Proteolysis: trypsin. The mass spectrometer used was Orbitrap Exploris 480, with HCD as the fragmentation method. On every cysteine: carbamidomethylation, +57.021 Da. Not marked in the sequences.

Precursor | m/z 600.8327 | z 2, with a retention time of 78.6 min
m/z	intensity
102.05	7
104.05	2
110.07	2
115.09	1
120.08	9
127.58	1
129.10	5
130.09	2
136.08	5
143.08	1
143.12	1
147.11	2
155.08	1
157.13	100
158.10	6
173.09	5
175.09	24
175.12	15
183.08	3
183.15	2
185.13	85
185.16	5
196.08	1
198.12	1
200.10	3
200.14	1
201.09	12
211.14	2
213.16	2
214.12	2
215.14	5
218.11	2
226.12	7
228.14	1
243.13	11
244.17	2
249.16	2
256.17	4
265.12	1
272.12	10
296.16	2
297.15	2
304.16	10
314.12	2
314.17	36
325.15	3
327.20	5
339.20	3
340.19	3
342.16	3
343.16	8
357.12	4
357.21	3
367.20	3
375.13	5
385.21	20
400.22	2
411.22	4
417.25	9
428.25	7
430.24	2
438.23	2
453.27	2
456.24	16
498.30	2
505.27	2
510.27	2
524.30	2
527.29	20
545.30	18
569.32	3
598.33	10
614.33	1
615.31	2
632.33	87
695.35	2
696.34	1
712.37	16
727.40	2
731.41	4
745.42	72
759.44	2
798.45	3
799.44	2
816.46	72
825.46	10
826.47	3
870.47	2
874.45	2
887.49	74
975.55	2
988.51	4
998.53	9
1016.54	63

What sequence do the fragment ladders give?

The precursor at m/z 600.8327, charge 2+, has a neutral mass of 1199.651 Da.

y series, read from the C-terminus, starting from water plus a proton (19.018):
y1 175.12: +156.10 = R
y2 304.16: +129.04 = E
y3 417.25: +113.09 = L/I
y4 545.30: +128.05 = Q
y5 632.33: +87.03 = S
y6 745.42: +113.09 = L/I
y7 816.46: +71.04 = A
y8 887.49: +71.03 = A
y9 1016.54: +129.05 = E
Remainder from the last y ion to MH+: 184.12 = maybe A + L/I; order not shown

b series, read from the N-terminus, beginning at a proton (1.007):
b2 185.13: +184.12 = maybe A + L/I; order not shown
b3 314.17: +129.04 = E
b4 385.21: +71.04 = A
b5 456.24: +71.03 = A

These steps get as far as <184.12>EAALSQLER, leaving the gaps open. Read L as L or I.

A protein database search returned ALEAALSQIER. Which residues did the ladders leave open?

Gap 184.12 -> AL (184.121)
Total: 1199.651 Da calculated, 1199.651 Da from the precursor.

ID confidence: secure
Fragment matches:
157.13: a_2
632.33: y_5
185.13: b_2
887.49: y_8
745.42: y_6
816.46: y_7
1016.54: y_9
314.17: b_3
527.29: y_4-H2O
385.21: b_4
545.30: y_4
456.24: b_5
175.12: y_1
201.09: internal EA
243.13: internal LE
272.12: internal EAA
304.16: y_2
417.25: y_3
998.53: y_9-H2O
102.05: imm(E)
428.25: a_5
215.14: internal LE-CO
173.09: internal EA-CO
256.17: internal AAL
367.20: b_4-H2O
183.08: internal EA-H2O
357.21: a_4
615.31: y_5-NH3
400.22: y_3-NH3
727.40: y_6-H2O
870.47: y_8-NH3
296.16: b_3-H2O
438.23: b_5-H2O
799.44: y_7-NH3
614.33: y_5-H2O
143.08: internal AA
115.09: internal AA-CO